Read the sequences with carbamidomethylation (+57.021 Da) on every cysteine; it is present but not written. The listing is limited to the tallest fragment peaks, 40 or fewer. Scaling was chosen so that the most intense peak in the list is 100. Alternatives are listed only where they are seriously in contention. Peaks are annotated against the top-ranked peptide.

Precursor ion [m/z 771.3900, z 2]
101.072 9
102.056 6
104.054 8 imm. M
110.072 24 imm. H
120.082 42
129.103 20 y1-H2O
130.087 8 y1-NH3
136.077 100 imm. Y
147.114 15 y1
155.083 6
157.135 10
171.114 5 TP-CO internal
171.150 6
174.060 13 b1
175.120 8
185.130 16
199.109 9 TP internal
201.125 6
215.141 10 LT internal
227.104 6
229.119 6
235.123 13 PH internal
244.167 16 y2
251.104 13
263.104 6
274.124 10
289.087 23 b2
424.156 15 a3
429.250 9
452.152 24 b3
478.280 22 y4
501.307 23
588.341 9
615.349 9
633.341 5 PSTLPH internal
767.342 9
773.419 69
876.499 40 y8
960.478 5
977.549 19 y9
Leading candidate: (+42.01)-MDYLTPSTLPHPK (99%)
PTMs: acetylation on the N-terminus
Calculated mass: 1540.7596 Da
Matched intensity: 58%
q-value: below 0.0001
Source protein: Alpha-1,4 glucan phosphorylase (GPH1, A0A1D8PQQ3)
Residues: 3-15
Precursor neutral mass: 1540.765 Da
Order taken from the database: P6-L9, P10-H11

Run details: The specimen is from Candida albicans. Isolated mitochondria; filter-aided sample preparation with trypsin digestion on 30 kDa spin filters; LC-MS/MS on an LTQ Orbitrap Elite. Sample conditions: material: isolated mitochondria; extract: FASP trypsin digest. The proteins were cleaved with trypsin. Fragmentation was carried out by HCD, with LTQ Orbitrap Elite as the instrument.